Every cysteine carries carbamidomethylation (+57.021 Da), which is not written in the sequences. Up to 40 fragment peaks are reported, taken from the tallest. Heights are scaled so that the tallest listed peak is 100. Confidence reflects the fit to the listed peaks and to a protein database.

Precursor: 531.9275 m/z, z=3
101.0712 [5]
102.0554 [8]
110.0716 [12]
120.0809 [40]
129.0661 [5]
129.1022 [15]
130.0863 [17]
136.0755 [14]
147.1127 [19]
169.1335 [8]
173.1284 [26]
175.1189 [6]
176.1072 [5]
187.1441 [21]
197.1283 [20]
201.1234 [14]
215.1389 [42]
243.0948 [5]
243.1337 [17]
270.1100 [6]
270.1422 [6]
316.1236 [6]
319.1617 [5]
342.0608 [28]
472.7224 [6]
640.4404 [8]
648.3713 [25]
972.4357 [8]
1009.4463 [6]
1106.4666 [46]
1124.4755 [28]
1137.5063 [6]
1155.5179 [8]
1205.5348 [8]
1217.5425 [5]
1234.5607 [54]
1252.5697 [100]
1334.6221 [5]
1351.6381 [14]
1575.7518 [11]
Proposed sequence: EIVPGDIVEVSVGDK with a calcium ion in place of two protons (+37.947 Da) (unlocalised) - 40%
Peak annotations:
101.0712 [5] ?
102.0554 [8] a1
110.0716 [12] ?
120.0809 [40] ?
129.0661 [5] ?
129.1022 [15] y1-H2O
130.0863 [17] y1-NH3
136.0755 [14] ?
147.1127 [19] y1
169.1335 [8] int. VP-CO
173.1284 [26] ?
175.1189 [6] ?
176.1072 [5] ?
187.1441 [21] ?
197.1283 [20] int. VP
201.1234 [14] ?
215.1389 [42] a2
243.0948 [5] ?
243.1337 [17] b2
270.1100 [6] ?
270.1422 [6] ?
316.1236 [6] ?
319.1617 [5] y3
342.0608 [28] ?
472.7224 [6] ?
640.4404 [8] ?
648.3713 [25] ?
972.4357 [8] b9-H2O
1009.4463 [6] ?
1106.4666 [46] ?
1124.4755 [28] ?
1137.5063 [6] y11-H2O
1155.5179 [8] y11
1205.5348 [8] ?
1217.5425 [5] ?
1234.5607 [54] y12-H2O
1252.5697 [100] y12
1334.6221 [5] y13-NH3
1351.6381 [14] y13
1575.7518 [11] ?

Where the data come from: Organism of origin: Danio rerio. 25 larval heads lysed in LYSE buffer with beads and sonication; iST kit (PreOmics) digestion; C18 nano-LC (Ultimate 3000 RSLCnano) on Q Exactive, HCD; MaxQuant label-free quantification. Experimental condition: material: larval heads. The sample was digested using trypsin. The instrument was Q Exactive. The software merged each recognised isotope cluster into one peak at charge 1.